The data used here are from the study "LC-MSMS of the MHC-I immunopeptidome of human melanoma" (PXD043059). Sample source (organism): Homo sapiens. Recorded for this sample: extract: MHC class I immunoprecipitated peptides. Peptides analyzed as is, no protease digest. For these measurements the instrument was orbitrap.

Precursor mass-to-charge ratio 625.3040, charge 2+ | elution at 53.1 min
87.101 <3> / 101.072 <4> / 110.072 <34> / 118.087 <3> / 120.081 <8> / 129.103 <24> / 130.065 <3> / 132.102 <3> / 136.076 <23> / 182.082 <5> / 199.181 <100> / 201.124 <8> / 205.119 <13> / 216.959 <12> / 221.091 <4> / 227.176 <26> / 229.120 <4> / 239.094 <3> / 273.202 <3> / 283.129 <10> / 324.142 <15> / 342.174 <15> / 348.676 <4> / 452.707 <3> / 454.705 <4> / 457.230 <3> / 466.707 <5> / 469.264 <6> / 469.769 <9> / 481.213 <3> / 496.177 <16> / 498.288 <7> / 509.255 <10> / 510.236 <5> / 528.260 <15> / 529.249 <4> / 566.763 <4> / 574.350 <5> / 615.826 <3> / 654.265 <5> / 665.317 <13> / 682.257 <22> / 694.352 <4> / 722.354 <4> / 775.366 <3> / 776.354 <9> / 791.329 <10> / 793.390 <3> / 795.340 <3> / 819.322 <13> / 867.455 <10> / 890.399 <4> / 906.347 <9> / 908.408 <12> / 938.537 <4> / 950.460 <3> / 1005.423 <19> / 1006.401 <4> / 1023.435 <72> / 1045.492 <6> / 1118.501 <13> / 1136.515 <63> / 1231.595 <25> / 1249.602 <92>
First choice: LLDDQHWHSV [0.99]
Modifications: none | Elemental formula: C56H80N16O17 | Error: +3.8 ppm | Matched intensity: 67% | Bond coverage: 9 of 9 | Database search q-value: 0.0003 | Order not shown by the fragments: none
Fragment annotation:
m/z 199.181: a2
m/z 1249.602: prec
m/z 1023.435: y8
m/z 1136.515: y9
m/z 110.072: imm. H
m/z 227.176: b2
m/z 1005.423: y8-H2O
m/z 496.177: internal-DDQH
m/z 528.260: y4
m/z 342.174: y3
m/z 205.119: y2
m/z 665.317: y5
m/z 1118.501: y9-H2O
m/z 908.408: b7
m/z 776.354: y6-NH3
m/z 201.124: internal-LD-CO
m/z 1045.492: b8
m/z 510.236: y4-H2O
m/z 1006.401: y8-NH3
m/z 229.120: internal-LD
m/z 722.354: b6
m/z 454.705: y7++
m/z 101.072: imm. Q
m/z 566.763: b9++
m/z 694.352: a6
m/z 890.399: b7-H2O
m/z 118.087: y1
m/z 775.366: y6-H2O
m/z 457.230: b4